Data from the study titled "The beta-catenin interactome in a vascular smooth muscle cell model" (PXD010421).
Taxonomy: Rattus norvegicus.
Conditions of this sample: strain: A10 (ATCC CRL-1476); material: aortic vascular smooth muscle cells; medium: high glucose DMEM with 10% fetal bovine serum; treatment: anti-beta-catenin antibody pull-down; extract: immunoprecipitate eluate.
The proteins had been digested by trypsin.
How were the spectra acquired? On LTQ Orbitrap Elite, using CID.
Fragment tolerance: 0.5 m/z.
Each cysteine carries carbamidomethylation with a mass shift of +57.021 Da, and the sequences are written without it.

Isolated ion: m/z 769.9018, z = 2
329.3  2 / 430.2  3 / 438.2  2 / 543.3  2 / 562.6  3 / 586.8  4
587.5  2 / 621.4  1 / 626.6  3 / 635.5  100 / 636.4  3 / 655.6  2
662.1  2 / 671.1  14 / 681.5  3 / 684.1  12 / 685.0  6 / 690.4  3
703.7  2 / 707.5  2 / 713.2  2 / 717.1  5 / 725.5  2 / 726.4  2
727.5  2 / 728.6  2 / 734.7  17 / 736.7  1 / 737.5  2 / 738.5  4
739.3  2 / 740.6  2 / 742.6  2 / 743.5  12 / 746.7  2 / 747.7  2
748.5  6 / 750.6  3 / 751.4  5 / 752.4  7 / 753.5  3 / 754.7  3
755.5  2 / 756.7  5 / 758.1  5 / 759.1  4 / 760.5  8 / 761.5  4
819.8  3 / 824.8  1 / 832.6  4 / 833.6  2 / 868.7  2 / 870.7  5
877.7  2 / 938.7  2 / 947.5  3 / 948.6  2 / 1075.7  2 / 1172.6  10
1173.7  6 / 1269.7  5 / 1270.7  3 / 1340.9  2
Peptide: TPAPPGADAAFLTPGR - 99%
Mods: none
Theoretical neutral mass: 1537.7889 Da
Precursor mass error: +0.1 ppm
Share of listed intensity explained: 53%
Residues the ladder does not order: T1-P2, P5-A7, P14-R16
Interpreted peaks:
329.3  2 y3+ / 430.2  3 y4+ / 438.2  2 ? / 543.3  2 y5+ / 562.6  3 ? / 586.8  4 ?
587.5  2 ? / 621.4  1 ? / 626.6  3 ? / 635.5  100 y13++ / 636.4  3 ? / 655.6  2 ?
662.1  2 ? / 671.1  14 y14++ / 681.5  3 ? / 684.1  12 ? / 685.0  6 ? / 690.4  3 y6+
703.7  2 ? / 707.5  2 ? / 713.2  2 ? / 717.1  5 ? / 725.5  2 ? / 726.4  2 ?
727.5  2 ? / 728.6  2 ? / 734.7  17 ? / 736.7  1 ? / 737.5  2 ? / 738.5  4 ?
739.3  2 ? / 740.6  2 ? / 742.6  2 ? / 743.5  12 y7-H2O+ / 746.7  2 ? / 747.7  2 ?
748.5  6 ? / 750.6  3 ? / 751.4  5 ? / 752.4  7 ? / 753.5  3 ? / 754.7  3 ?
755.5  2 ? / 756.7  5 ? / 758.1  5 ? / 759.1  4 ? / 760.5  8 b9-H2O+ / 761.5  4 ?
819.8  3 ? / 824.8  1 ? / 832.6  4 y8+ / 833.6  2 y8+ isotope / 868.7  2 ? / 870.7  5 ?
877.7  2 ? / 938.7  2 ? / 947.5  3 y9+ / 948.6  2 y9+ isotope / 1075.7  2 ? / 1172.6  10 y12+
1173.7  6 y12+ isotope / 1269.7  5 y13+ / 1270.7  3 y13+ isotope / 1340.9  2 ?